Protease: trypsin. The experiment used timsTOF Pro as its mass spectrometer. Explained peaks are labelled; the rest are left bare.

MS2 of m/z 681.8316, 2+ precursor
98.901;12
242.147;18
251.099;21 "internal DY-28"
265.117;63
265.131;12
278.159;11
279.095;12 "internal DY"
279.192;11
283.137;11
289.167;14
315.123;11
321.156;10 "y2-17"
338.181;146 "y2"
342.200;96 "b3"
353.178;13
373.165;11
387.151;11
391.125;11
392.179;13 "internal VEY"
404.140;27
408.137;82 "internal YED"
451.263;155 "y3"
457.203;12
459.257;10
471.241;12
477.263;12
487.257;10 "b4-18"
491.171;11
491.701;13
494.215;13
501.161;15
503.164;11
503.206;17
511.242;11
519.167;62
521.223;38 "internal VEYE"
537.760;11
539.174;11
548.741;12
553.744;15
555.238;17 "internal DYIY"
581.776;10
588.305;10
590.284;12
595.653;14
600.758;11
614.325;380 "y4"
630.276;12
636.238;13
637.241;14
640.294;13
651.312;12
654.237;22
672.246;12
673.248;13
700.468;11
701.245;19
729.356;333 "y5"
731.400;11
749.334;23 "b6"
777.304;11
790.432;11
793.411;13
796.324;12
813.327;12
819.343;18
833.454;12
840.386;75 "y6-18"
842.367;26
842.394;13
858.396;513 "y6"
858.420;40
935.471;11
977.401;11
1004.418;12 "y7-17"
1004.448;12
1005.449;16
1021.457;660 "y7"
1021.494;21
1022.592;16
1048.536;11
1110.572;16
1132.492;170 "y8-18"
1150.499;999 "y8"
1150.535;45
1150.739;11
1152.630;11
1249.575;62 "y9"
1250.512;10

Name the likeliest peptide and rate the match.
LVEYEDYIYR [high, 99%]